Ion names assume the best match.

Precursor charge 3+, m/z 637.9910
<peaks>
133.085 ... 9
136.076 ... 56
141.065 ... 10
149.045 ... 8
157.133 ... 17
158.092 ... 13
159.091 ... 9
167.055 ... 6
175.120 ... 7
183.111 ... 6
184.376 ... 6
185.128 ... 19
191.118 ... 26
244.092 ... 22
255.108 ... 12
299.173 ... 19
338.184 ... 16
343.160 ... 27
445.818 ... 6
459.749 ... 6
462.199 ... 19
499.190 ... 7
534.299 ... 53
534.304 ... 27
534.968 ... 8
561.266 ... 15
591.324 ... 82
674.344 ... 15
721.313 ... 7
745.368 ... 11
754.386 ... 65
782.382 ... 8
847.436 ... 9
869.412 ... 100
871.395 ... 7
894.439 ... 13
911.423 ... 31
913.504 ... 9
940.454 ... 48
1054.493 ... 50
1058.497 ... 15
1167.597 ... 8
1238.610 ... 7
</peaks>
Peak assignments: imm(Y) (136.076); IA-CO internal (157.133); y1-NH3 (158.092); y1 (175.120); IA internal (185.128); a2 (191.118); NE internal (244.092); ALN internal (299.173); y2 (338.184); NEV internal (343.160); b4 (462.199); y4 (534.304); b5 (561.266); y5 (591.324); b6 (674.344); y6 (754.386); y15^2+ (847.436); y7 (869.412); y8 (940.454); y9 (1054.493); y10 (1167.597); y11 (1238.610)
Call: AFNEVIALNAS[Formyl]YGPVYR [probable, 90%]
Modified residues: formylation on S11; Explained intensity: 73%; Bonds covered: 13 of 16; Protein match: Tetratricopeptide repeat-containing protein (SAMN05444388_1117, A0A1M5T6F1); Residues: 214-230; Precursor neutral mass: 1910.951 Da; Order taken from the database: A1-F2, N3-E4, P14-V15

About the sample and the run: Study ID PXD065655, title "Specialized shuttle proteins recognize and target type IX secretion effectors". Source organism: Flavobacterium johnsoniae. Sample conditions: strain: CJ1827 (streptomycin-resistant derivative of ATCC 17061); material: cell lysate; medium: Casitone Yeast Extract (CYE); extract: anti-GFP co-immunoprecipitation after DSSO cross-linking. The digesting enzyme was trypsin. Run on Q Exactive Plus. Fragment m/z values are singly charged equivalents where a charge could be assigned, and as recorded otherwise.